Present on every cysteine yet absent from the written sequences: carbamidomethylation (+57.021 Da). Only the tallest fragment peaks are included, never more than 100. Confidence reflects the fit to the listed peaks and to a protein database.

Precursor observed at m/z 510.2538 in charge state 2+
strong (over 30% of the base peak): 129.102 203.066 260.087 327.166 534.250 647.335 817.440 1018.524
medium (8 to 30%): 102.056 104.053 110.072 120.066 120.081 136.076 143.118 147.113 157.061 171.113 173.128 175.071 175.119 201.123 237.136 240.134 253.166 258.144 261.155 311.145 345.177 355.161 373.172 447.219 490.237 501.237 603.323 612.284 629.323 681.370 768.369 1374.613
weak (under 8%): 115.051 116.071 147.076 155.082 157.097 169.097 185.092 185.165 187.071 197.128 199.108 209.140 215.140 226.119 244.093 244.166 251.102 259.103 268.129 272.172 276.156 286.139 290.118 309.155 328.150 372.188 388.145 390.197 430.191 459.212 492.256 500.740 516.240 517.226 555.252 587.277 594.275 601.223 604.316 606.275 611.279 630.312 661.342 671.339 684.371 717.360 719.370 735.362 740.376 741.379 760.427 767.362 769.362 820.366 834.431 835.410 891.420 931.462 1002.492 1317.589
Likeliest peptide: SDGLLSGNEK (90%)
Calculated mass: 1018.4931 Da; Mass error: -0.1 ppm; Share of listed intensity explained: 46%; Cleavages seen: 8 of 9
Fragment assignments: 102.056 -> immonium E; 129.102 -> y1-H2O; 147.113 -> y1; 175.071 -> a2; 203.066 -> b2; 258.144 -> y2-H2O; 259.103 -> int SGN; 260.087 -> b3; 276.156 -> y2; 286.139 -> int DGL; 345.177 -> a4; 355.161 -> b4-H2O; 372.188 -> y3-H2O; 373.172 -> b4; 388.145 -> int SGNE; 390.197 -> y3; 430.191 -> y4-NH3; 447.219 -> y4; 516.240 -> y5-H2O; 517.226 -> y5-NH3; 534.250 -> y5; 629.323 -> y6-H2O; 630.312 -> b7; 647.335 -> y6; 817.440 -> y8

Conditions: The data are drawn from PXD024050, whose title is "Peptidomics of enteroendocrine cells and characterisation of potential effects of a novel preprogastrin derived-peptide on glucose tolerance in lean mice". Organism of origin: Mus musculus. A protease was not used on the sample before the peptides were measured. Instrument of acquisition: Q Exactive.